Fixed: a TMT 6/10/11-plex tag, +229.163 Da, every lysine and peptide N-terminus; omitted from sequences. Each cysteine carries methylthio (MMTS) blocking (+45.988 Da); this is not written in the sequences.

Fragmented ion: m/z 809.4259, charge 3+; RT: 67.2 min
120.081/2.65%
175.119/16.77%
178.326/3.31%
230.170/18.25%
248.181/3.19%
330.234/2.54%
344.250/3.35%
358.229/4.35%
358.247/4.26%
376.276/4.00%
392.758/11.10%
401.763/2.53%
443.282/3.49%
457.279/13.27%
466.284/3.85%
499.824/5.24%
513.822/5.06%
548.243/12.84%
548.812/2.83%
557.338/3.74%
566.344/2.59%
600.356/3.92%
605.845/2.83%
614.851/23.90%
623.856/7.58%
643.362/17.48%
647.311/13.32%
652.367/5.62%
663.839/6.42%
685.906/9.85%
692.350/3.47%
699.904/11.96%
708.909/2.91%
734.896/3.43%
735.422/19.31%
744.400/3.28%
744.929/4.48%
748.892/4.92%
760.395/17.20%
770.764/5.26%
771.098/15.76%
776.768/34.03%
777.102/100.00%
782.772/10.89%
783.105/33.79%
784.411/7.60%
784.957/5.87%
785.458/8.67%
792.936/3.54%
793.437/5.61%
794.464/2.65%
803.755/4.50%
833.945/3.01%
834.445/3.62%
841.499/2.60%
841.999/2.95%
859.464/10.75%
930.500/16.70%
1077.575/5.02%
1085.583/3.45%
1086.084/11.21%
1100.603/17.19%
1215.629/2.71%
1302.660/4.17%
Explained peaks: 175.119 -> y1; 548.243 -> y5; 647.311 -> y6; 760.395 -> y7; 859.464 -> y8; 930.500 -> y9; 1100.603 -> y11; 1215.629 -> y12; 1302.660 -> y13; 358.229 -> b1; 358.247 -> b2++; 663.839 -> b7++; 692.350 -> b8++; 748.892 -> b9++; 784.411 -> b10++; 833.945 -> b11++; 392.758 -> b3-H3PO4++; 457.279 -> b4-H3PO4++; 513.822 -> b5-H3PO4++; 557.338 -> b6-H3PO4++; 614.851 -> b7-H3PO4++; 643.362 -> b8-H3PO4++; 699.904 -> b9-H3PO4++; 735.422 -> b10-H3PO4++; 784.957 -> b11-H3PO4++; 841.499 -> b12-H3PO4++; 330.234 -> a1; 776.768 -> prec-H3PO4+++; 803.755 -> prec-NH3+++; 230.170 -> cleaved tag; 785.458 -> b11-H3PO4++ iso1; 834.445 -> b11++ iso1; 841.999 -> b12-H3PO4++ iso1
Likeliest peptide: QKS[Phospho]ELSDGIAVLVGSNDR
Match confidence: confident, 98%
Other possibilities: nothing close
Theoretical neutral mass: 2425.2620 Da | Mass error: -2.5 ppm | Matched intensity: 55% | Bonds covered: 12 of 17 | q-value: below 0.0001 | From protein: Tripartite motif-containing 55 (Trim55, G3X8Y1) | Position in protein: 168-185 | Measured neutral mass: 2425.256 Da

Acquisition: The sample material stems from Mus musculus. Sample conditions: strain: C57BL/6J; material: quadriceps muscle; extract: TiO2 phosphopeptide enrichment (acetyl-lysine flow-through); sex: male; mixed groups: young, aged, aged + Corylin, pooled reference. Digestion protease: trypsin. Mass spectrometer: Orbitrap Fusion Lumos.